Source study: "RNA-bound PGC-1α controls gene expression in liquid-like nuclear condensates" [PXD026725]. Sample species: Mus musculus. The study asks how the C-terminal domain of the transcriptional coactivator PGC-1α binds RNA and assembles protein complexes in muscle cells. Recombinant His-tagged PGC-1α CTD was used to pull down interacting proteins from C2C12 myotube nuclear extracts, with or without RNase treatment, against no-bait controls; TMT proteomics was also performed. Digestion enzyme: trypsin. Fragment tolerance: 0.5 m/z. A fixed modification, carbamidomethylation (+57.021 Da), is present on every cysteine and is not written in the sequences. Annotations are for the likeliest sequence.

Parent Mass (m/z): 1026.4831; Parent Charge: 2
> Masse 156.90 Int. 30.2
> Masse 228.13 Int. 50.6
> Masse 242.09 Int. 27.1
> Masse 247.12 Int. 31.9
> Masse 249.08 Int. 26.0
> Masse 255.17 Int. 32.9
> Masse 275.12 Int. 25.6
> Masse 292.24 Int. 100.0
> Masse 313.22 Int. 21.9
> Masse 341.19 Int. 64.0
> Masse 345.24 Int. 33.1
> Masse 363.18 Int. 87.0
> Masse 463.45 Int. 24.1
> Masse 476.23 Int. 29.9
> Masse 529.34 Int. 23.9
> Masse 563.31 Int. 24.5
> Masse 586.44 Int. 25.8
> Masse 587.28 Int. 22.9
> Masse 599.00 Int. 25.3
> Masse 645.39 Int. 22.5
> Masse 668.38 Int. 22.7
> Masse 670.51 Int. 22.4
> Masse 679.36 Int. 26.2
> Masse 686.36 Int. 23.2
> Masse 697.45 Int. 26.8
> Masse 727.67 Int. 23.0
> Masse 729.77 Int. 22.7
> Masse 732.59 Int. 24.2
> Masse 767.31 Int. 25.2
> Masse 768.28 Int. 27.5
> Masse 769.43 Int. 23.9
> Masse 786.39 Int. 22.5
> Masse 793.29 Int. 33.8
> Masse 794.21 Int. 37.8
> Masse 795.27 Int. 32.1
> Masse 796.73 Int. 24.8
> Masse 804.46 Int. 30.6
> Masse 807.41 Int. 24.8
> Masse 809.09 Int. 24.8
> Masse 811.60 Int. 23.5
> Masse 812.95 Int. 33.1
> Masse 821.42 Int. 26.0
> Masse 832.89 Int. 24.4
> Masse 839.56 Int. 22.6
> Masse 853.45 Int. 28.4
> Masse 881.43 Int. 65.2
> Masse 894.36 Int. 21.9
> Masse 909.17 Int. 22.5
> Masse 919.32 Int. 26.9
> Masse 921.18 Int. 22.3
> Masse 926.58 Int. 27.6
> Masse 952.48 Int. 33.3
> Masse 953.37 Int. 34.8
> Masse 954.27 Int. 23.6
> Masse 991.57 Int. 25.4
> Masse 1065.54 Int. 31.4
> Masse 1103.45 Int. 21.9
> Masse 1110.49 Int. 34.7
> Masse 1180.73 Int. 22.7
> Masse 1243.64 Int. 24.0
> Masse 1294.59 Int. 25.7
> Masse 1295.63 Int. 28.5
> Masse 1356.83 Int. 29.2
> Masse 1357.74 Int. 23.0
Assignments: 292.24 (b2) | 363.18 (b3) | 476.23 (b4) | 563.31 (b5) | 807.41 (b7) | 1243.64 (b11) | 1356.83 (b12) | 275.12 (b2-NH3) | 345.24 (b3-H2O) | 1357.74 (b12 iso1)
ID: YKAISDELDHALNDM[Oxidation]TSI (prob. 99%)
Calculated monoisotopic mass: 2050.9517 Da
Precursor error: -0.0 ppm
Intensity explained: 21%
Bonds covered: 7 of 17
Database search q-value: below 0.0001
Source protein: Tropomyosin alpha-3 chain (Tpm3, P21107)
Protein positions: 268-285
Precursor neutral mass: 2050.952 Da
Order taken from the database: Y1-K2, D6-E7, L8-A11, N13-I18